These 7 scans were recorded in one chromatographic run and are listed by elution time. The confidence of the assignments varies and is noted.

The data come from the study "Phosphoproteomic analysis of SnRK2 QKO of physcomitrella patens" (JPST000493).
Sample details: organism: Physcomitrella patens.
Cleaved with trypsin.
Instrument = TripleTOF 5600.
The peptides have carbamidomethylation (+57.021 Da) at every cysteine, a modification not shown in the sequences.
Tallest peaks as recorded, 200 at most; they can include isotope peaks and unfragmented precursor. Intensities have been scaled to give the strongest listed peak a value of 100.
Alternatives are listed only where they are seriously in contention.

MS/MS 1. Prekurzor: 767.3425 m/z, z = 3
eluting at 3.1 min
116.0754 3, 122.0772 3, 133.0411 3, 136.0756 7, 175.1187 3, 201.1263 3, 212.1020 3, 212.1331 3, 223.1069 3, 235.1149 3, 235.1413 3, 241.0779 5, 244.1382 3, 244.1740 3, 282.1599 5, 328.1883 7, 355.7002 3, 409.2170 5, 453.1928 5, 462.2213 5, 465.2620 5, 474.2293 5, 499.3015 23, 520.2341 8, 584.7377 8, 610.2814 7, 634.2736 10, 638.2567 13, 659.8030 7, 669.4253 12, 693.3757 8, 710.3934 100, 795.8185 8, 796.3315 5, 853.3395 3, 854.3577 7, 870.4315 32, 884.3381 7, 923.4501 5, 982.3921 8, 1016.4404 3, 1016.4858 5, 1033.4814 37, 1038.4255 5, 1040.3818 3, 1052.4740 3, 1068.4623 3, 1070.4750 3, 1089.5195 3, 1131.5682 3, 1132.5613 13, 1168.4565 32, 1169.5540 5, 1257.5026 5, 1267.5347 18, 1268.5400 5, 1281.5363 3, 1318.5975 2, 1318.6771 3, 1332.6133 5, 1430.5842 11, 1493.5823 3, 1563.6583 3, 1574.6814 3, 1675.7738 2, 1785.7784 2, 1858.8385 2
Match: SRS[+79.9663]QVTNEGEVYCPNPNIR 75%; S[+79.9663]RSQVTNEGEVYCPNPNIR 15%; SRSQVT[+79.9663]NEGEVYCPNPNIR 5%
These differ only in where the modification sits.
Fragment ions (top candidate):
  710.3934 y6
  1033.4814 y8
  870.4315 y7
  1168.4565 b10
  499.3015 y4
  1267.5347 b11
  638.2567 b5
  1132.5613 y9
  1430.5842 b12
  634.2736 b11^2
  584.7377 b10^2
  693.3757 y6-17
  795.8185 b13^2
  982.3921 b8
  136.0756 imm(Y)
  659.8030 y11^2
  1169.5540 b11-98
  1268.5400 b11+i
  1332.6133 b12-98
  355.7002 y6^2
  853.3395 b7
  133.0411 imm(C(cam))
  175.1187 y1
  212.1020 internal PN
  244.1382 b2
  1016.4404 y8-17
  1070.4750 b10-98
  1318.5975 y11

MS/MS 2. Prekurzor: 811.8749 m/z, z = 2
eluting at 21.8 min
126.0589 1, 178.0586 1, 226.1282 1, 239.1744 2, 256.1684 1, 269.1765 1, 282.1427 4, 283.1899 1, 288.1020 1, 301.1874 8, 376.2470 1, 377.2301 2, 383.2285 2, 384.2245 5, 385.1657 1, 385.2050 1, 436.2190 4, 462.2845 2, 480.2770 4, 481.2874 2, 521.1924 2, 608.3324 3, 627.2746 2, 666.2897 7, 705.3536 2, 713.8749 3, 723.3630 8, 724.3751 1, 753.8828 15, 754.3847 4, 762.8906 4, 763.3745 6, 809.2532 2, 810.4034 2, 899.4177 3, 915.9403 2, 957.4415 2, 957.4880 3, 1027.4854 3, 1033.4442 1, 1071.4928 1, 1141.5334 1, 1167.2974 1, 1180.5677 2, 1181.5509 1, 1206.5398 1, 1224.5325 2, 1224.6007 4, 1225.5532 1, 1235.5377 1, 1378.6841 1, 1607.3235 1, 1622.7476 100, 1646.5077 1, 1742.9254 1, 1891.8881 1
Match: PPSVVQDSFPST[+79.9663]PGK 95%
Modified residues: phosphorylation on T12
Intensity explained: 23%
Residues the ladder does not order: P1-S3, S8-F9, P10-S11, P13-K15
Fragment ions:
  301.1874 y3
  723.3630 b7
  666.2897 y6
  384.2245 y4-98
  480.2770 b5
  1224.6007 b12-98
  762.8906 p-98^2
  282.1427 b3
  608.3324 b6
  1224.5325 y11-18
  383.2285 internal PSVV
  705.3536 b7-18
  957.4415 b9
  1141.5334 b11
  1378.6841 b14-98

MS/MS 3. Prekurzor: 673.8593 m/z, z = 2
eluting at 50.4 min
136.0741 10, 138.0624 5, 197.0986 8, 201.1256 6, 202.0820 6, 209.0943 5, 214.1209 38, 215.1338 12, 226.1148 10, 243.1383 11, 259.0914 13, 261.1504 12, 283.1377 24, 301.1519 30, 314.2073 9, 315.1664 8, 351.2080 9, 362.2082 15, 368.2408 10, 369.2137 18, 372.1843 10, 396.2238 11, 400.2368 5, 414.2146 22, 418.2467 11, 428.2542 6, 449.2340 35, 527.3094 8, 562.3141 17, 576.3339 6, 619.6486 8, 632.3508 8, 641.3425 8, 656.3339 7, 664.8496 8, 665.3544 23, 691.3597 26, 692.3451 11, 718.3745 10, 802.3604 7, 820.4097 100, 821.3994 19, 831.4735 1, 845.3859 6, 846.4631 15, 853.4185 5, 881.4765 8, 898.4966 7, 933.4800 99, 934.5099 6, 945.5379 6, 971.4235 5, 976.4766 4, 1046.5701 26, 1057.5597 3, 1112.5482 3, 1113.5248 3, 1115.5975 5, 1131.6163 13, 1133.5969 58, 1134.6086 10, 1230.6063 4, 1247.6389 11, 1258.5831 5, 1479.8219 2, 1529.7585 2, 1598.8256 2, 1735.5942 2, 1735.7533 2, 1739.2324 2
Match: VNSLIEEISTNK 99%
Modified residues: none
Intensity explained: 65%
Residues the ladder does not order: N11-K12
Fragment ions:
  820.4097 y7
  933.4800 y8
  1133.5969 y10
  214.1209 b2
  449.2340 y4
  301.1519 b3
  1046.5701 y9
  691.3597 y6
  283.1377 b3-18
  665.3544 p-17^2
  562.3141 y5
  362.2082 y3
  259.0914 internal EE
  261.1504 y2
  1247.6389 y11
  396.2238 b4-18
  1134.6086 y10+i
  314.2073 internal SLI
  664.8496 p-18^2
  527.3094 b5
  315.1664 internal NSL
  881.4765 b8-17
  898.4966 b8
  202.0820 internal NS
  1115.5975 y10-18
  1230.6063 y11-17

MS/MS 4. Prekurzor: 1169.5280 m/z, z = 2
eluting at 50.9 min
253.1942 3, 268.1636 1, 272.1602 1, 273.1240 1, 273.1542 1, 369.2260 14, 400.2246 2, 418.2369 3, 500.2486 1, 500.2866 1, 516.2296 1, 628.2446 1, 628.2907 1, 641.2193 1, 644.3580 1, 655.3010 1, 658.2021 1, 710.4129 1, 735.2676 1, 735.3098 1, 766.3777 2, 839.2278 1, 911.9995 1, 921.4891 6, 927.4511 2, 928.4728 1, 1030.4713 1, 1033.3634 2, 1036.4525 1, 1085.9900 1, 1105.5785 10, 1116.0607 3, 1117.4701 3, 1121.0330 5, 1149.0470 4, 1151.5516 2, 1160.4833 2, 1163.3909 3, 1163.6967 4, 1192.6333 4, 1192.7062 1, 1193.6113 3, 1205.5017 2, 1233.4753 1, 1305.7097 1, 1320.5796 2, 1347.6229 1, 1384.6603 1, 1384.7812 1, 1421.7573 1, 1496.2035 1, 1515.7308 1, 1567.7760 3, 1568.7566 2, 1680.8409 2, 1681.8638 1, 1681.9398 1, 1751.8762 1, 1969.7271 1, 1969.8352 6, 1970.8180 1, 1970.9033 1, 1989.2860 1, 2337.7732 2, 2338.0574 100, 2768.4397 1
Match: S[+79.9663]SSSASALM[+15.9949]DLSPSPPTSAVPPR 55%; SSSS[+79.9663]ASALM[+15.9949]DLSPSPPTSAVPPR 15%; SSS[+79.9663]SASALM[+15.9949]DLSPSPPTSAVPPR 10%; SSSSAS[+79.9663]ALM[+15.9949]DLSPSPPTSAVPPR 5%
These differ only in where the modification sits.
Fragment ions (top candidate):
  2338.0574 p
  369.2260 y3
  1105.5785 y11
  1969.8352 b20
  1192.6333 y12
  1567.7760 y15
  1033.3634 b10
  1680.8409 y16
  268.1636 internal AVP
  272.1602 internal SAL
  644.3580 y13-18^2
  658.2021 b7
  1233.4753 b12
  1305.7097 y13
  1751.8762 y17

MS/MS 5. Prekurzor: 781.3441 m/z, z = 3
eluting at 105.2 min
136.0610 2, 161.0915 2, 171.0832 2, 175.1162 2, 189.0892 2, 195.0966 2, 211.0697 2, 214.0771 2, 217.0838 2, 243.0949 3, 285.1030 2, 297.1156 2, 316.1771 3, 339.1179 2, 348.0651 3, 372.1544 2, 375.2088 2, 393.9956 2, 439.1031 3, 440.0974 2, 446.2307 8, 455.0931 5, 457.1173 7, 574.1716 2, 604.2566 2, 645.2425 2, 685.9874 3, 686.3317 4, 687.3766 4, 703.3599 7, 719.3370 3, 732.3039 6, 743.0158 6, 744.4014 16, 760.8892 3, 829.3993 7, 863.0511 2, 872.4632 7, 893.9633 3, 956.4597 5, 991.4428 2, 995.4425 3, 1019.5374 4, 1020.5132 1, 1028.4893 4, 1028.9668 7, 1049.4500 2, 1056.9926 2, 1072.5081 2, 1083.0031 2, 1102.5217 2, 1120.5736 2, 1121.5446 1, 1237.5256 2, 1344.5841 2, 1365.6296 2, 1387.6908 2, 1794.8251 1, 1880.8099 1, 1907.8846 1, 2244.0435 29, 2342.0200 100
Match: TSGSGS[+79.9663]QHDRETFQGQIAAER 85%; TSGS[+79.9663]GSQHDRETFQGQIAAER 10%
These differ only in where the modification sits.
Modified residues: phosphorylation on S6
Intensity explained: 56%
Residues the ladder does not order: T1-S2, G3-Q7, R10-E11, Q16-I17, A18-E20
Fragment ions (top candidate):
  2342.0200 p
  744.4014 y7
  446.2307 y4
  703.3599 y12^2
  872.4632 y8
  829.3993 y14^2
  956.4597 y17-98^2
  1028.4893 y19-98^2
  687.3766 y6
  1019.5374 y9
  760.8892 y13^2
  995.4425 b10-98
  161.0915 a2
  189.0892 b2
  372.1544 b5-18
  1120.5736 y10
  175.1162 y1
  1387.6908 y12-18

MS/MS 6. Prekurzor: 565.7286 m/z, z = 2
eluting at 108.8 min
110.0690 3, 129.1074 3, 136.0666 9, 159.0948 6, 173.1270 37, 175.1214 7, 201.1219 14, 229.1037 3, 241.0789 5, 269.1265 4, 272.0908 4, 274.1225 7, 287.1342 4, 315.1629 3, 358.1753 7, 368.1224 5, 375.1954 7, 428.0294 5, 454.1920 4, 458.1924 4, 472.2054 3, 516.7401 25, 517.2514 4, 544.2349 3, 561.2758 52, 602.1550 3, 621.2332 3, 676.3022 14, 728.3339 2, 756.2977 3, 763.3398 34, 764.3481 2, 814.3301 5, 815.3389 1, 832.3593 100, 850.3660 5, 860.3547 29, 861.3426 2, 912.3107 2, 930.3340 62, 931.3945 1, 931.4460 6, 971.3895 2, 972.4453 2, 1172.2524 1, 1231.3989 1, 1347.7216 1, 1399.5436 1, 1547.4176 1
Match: TVS[+79.9663]SDWAER 99%
Modified residues: phosphorylation on S3
Intensity explained: 73%
Residues the ladder does not order: T1-V2, A7-E8
Fragment ions:
  832.3593 y7-98
  930.3340 y7
  561.2758 y4
  173.1270 a2
  763.3398 y6
  516.7401 p-98^2
  201.1219 b2
  676.3022 y5
  175.1214 y1
  358.1753 y3-17
  375.1954 y3
  368.1224 b3
  287.1342 y2-17
  472.2054 b5-98
  764.3481 y6+i
  912.3107 y7-18

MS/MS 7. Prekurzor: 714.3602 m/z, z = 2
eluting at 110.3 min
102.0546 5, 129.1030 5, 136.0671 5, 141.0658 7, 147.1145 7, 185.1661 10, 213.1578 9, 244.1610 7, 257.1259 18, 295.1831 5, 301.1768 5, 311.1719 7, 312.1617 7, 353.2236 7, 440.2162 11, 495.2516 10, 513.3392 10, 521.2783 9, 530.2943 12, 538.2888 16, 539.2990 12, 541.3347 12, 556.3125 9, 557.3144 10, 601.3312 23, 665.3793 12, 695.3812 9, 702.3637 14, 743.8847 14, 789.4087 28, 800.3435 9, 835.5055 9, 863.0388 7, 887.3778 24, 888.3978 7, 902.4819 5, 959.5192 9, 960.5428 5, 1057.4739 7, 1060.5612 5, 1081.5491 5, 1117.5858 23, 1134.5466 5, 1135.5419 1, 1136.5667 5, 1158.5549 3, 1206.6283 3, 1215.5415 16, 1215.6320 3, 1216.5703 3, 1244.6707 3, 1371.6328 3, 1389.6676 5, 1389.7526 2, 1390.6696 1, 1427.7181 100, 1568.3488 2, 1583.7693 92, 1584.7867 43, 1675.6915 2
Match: LVGTGISTAGS[+79.9663]TGVK 65%; LVGTGISTAGST[+79.9663]GVK 35%
These differ only in where the modification sits.
Fragment ions (top candidate):
  789.4087 y9-98
  887.3778 y9
  1117.5858 y13-98
  601.3312 y7-98
  1215.5415 y13
  702.3637 y8-98
  530.2943 y6-98
  541.3347 b6
  665.3793 p-98^2
  185.1661 a2
  959.5192 y11-98
  213.1578 b2
  800.3435 y8
  147.1145 y1
  353.2236 b4-18
  1057.4739 y11
  902.4819 y10-98
  1060.5612 y12-98
  1158.5549 y12